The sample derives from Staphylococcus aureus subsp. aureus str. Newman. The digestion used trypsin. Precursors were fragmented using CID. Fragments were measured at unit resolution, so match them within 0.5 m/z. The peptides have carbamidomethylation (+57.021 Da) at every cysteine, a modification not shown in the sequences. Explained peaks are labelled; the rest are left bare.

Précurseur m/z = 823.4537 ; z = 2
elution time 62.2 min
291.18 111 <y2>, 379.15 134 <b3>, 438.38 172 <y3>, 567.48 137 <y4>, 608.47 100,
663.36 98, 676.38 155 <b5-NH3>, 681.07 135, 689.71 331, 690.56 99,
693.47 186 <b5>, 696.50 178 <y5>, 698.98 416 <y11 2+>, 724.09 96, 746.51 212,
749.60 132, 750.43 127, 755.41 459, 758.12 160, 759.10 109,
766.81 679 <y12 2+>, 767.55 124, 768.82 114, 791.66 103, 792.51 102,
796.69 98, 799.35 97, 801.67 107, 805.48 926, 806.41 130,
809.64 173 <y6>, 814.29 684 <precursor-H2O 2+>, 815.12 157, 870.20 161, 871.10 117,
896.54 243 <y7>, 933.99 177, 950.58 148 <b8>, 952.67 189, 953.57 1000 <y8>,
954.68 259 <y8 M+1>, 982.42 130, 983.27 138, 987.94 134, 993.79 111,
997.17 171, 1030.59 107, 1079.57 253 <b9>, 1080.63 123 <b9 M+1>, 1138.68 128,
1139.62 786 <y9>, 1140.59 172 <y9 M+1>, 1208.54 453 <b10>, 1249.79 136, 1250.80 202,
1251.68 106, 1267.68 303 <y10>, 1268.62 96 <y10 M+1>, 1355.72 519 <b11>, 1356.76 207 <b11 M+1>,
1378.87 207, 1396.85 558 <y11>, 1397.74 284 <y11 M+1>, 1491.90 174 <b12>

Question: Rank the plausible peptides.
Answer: IK(+8)EQWGSLEEFK(+8)K(+8)
Reliability: very strong
Other candidates: none found

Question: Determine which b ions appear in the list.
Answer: b3, b5, b8, b9, b10, b11 and b12.

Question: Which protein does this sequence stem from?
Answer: Superoxide dismutase [Mn/Fe] 1 (sodA, P0A0J1), residues 102 to 114.